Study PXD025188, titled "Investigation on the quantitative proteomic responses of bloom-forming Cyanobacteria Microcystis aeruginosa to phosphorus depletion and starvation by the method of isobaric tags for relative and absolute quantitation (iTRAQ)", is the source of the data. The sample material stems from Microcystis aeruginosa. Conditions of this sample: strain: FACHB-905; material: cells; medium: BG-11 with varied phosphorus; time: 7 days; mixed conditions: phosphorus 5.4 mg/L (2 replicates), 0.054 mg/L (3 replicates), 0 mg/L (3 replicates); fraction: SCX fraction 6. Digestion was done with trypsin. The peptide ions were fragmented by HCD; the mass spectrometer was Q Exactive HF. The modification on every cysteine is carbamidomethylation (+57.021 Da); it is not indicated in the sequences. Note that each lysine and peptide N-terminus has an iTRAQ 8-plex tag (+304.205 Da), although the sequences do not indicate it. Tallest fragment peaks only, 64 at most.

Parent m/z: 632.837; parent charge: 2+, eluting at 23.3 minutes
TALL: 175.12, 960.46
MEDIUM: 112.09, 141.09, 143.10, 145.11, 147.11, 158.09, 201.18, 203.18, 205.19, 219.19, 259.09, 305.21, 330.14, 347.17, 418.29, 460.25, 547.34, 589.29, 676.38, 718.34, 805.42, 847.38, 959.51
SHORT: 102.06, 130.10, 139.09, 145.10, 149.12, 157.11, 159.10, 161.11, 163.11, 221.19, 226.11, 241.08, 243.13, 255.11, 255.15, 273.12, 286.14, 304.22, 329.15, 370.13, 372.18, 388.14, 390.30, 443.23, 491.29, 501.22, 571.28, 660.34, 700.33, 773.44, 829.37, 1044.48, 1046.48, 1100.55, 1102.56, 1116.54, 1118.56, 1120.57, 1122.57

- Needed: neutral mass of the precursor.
  First m/z − 1.00728, then × 2: 1263.659 Da.

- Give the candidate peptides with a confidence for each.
  IEEELGDR (confidence 0.99)

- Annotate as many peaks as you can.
  102.06	imm(E)
112.09	imm(R-NH3)
157.11	y1-H2O
158.09	y1-NH3
175.12	y1
241.08	internal-EE-H2O
243.13	internal-EL
259.09	internal-EE
273.12	y2-NH3
286.14	internal-LGD
329.15	y3-H2O
330.14	y3-NH3
347.17	y3
370.13	internal-EEE-H2O
372.18	internal-EEL
388.14	internal-EEE
390.30	a1
418.29	b1
443.23	y4-NH3
460.25	y4
501.22	internal-EEEL
547.34	b2
571.28	y5-H2O
589.29	y5
676.38	b3
700.33	y6-H2O
718.34	y6
805.42	b4
829.37	y7-H2O
847.38	y7

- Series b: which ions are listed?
  b1, b2, b3 and b4.

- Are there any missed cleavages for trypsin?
  None.